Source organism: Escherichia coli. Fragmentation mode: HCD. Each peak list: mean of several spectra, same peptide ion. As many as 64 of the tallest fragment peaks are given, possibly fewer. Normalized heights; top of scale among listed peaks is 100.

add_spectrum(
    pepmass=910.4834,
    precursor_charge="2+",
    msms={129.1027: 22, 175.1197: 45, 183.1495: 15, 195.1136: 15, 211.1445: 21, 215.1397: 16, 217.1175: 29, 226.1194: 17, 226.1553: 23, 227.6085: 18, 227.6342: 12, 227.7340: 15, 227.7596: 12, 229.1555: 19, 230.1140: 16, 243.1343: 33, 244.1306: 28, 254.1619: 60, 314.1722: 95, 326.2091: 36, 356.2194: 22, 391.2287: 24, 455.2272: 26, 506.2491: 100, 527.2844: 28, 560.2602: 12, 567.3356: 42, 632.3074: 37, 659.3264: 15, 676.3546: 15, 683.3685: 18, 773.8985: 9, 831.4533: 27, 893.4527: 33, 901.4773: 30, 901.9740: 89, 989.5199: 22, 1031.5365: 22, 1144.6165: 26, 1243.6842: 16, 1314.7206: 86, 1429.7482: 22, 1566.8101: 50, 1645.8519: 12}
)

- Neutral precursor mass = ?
  Applying (m/z − 1.00728) × 2 yields 1818.952 Da.

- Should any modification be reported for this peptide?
  No, nothing to report.

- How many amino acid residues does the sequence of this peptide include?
  16 amino acid residues.

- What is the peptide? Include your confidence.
  PRHDAVIAEMQQLGVR, confident

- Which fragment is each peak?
  175.1197 = y1, 831.4533 = y7, 1031.5365 = y9, 1144.6165 = y10, 1243.6842 = y11, 1314.7206 = y12, 1429.7482 = y13, 1566.8101 = y14, 254.1619 = b2, 506.2491 = b4, 676.3546 = b6, 989.5199 = b9, 773.8985 = b14^2, 1645.8519 = b15, 560.2602 = b5-NH3, 659.3264 = b6-NH3, 901.4773 = precursor-H2O^2, 901.9740 = precursor-NH3^2, 314.1722 = int IAE

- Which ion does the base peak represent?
  The ion b4 accounts for m/z 506.2491: the first 4 residues (PRHD), charge 1+.

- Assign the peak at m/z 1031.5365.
  For m/z 1031.5365, the assignment is y9: the last 9 residues (AEMQQLGVR), charge 1+.

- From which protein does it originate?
  Fructose-1,6-bisphosphatase 1 class 2 (glpX, P0A9C9), residues 165 to 180.

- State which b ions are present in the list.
  b2, b4, b6, b9, b14 and b15.